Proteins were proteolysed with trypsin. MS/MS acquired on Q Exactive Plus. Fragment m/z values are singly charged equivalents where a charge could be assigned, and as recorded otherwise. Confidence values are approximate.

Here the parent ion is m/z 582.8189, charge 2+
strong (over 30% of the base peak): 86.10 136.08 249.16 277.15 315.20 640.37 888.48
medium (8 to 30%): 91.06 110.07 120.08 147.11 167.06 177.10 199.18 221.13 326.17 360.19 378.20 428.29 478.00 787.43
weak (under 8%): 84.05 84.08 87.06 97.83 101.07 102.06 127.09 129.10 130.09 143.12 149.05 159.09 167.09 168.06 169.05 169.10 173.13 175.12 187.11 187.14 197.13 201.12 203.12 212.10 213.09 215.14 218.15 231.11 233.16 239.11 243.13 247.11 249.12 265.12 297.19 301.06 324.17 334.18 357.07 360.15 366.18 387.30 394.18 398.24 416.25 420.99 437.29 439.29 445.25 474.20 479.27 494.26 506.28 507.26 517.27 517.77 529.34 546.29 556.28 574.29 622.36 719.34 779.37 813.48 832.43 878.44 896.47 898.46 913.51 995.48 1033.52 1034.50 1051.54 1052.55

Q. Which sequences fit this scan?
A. LYTFPDLPAK
Probability correct: 99%

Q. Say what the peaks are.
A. y1 = 147.11, y2 = 218.15, y3 = 315.20, y4 = 428.29, y6 = 640.37, y7 = 787.43, y8 = 888.48, y9 = 1051.54, b2 = 277.15, b3 = 378.20, y1-H2O = 129.10, y1-NH3 = 130.09, y2-NH3 = 201.12, y3-H2O = 297.19, y6-H2O = 622.36, y9-H2O 2+ = 517.27, y9-NH3 2+ = 517.77, b3-H2O = 360.19, b4-H2O = 507.26, b6-H2O = 719.34, b7-H2O = 832.43, a2 = 249.16, PA internal = 169.10, PD internal = 213.09, TF-CO internal = 221.13, TF-H2O internal = 231.11, YT-H2O internal = 247.11, TF internal = 249.12, YT internal = 265.12, PDL internal = 326.17, FPD internal = 360.15, immonium K-NH3 = 84.08, immonium L/I = 86.10, immonium F = 120.08, immonium Y = 136.08

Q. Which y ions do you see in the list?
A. y1, y2, y3, y4, y6, y7, y8 and y9.

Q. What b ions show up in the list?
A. b2 and b3.